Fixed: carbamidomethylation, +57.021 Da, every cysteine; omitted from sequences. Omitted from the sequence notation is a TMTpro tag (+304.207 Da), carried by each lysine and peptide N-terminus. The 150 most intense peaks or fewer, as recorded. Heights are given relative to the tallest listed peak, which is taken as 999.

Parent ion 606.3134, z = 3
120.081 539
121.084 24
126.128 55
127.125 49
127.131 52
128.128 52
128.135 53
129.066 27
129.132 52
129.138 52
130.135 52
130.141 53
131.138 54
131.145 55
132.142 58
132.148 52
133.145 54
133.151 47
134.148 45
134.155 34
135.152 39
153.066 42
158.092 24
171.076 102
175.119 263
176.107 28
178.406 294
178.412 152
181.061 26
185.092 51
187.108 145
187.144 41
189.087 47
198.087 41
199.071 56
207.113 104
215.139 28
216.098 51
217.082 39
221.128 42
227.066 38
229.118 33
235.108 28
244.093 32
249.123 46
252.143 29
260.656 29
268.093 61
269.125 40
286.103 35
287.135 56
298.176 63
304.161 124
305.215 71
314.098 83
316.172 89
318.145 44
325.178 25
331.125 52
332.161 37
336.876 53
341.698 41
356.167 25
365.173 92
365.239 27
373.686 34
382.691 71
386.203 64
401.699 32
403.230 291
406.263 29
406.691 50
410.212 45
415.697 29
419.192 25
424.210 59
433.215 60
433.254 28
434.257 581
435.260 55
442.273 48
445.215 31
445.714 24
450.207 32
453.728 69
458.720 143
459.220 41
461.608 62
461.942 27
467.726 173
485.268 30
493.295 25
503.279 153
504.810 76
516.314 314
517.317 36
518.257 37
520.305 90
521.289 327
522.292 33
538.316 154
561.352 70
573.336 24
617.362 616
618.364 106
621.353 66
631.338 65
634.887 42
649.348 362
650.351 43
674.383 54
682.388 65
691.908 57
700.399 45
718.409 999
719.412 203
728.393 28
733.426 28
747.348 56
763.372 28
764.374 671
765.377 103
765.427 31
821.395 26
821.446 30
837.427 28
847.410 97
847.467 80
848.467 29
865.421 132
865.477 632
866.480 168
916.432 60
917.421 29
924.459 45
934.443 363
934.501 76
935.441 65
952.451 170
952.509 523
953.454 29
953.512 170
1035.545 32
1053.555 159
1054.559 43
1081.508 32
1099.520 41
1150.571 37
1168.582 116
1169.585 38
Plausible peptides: {"ESQDTSFTTLVER": "almost certain, 99%"}
Molecular formula: C71[13C]7H126N18[15N]2O29; Matched intensity: 75%; Cleavages seen: 12 of 12; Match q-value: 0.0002; Protein match: Glutamine--fructose-6-phosphate aminotransferase [isomerizing] 1 (GFPT1, Q06210); Species: Homo sapiens; Residues whose order the peaks leave open: none
What each peak is:
120.081 → immonium F
121.084 → immonium F isotope
126.128 → reporter
127.125 → reporter
127.131 → reporter
128.128 → reporter
128.135 → reporter
129.132 → reporter
129.138 → reporter
130.135 → reporter
130.141 → reporter
131.138 → reporter
131.145 → reporter
132.142 → reporter
132.148 → reporter
133.145 → reporter
133.151 → reporter
134.148 → reporter
134.155 → reporter
135.152 → reporter
158.092 → y1-NH3+
171.076 → internal TS-H2O
175.119 → y1+
187.144 → internal TL-CO
189.087 → internal TS
198.087 → internal SQ-H2O
199.071 → internal DT-H2O
207.113 → internal SF-CO
215.139 → internal TL
216.098 → internal SQ
217.082 → internal DT
221.128 → internal FT-CO
229.118 → internal VE
235.108 → internal SF
244.093 → internal QD
249.123 → internal FT
287.135 → y2-NH3+
304.161 → y2+
305.215 → tag ion
331.125 → internal SQD
386.203 → y3-NH3+
403.230 → y3+
406.263 → a1+
434.257 → b1+
435.260 → b1+ isotope
493.295 → a2+
503.279 → b2-H2O+
516.314 → y4+
517.317 → y4+ isotope
521.289 → b2+
522.292 → b2+ isotope
617.362 → y5+
618.364 → y5+ isotope
621.353 → a3+
631.338 → b3-H2O+
649.348 → b3+
650.351 → b3+ isotope
700.399 → y6-H2O+
718.409 → y6+
719.412 → y6+ isotope
747.348 → b4-NH3+
764.374 → b4+
765.377 → b4+ isotope
837.427 → a5+
847.410 → b5-H2O+
847.467 → y7-H2O+
848.467 → y7-H2O+ isotope
865.421 → b5+
865.477 → y7+
866.480 → y7+ isotope
924.459 → a6+
934.443 → b6-H2O+
934.501 → y8-H2O+
935.441 → b6-H2O+ isotope
952.451 → b6+
952.509 → y8+
953.454 → b6+ isotope
953.512 → y8+ isotope
1035.545 → y9-H2O+
1053.555 → y9+
1054.559 → y9+ isotope
1081.508 → b7-H2O+
1099.520 → b7+
1150.571 → y10-H2O+
1168.582 → y10+
1169.585 → y10+ isotope

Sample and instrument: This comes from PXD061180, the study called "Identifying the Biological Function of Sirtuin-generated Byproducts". Origin (species): Homo sapiens. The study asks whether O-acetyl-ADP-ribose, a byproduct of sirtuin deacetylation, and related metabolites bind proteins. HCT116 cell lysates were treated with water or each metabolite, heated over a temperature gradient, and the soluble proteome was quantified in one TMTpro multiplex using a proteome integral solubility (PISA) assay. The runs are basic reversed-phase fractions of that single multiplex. Recorded for this sample: strain: HCT116; material: cell lysate; extract: soluble fraction after 48-58 °C heat gradient; multiplexed treatments: water control, O-acetyl-ADP-ribose, ADP-ribose, nicotinamide, NAD, AMP (1 mM each). Cleavage enzyme: trypsin. Spectra were acquired by HCD fragmentation; the instrument was Orbitrap Fusion Lumos.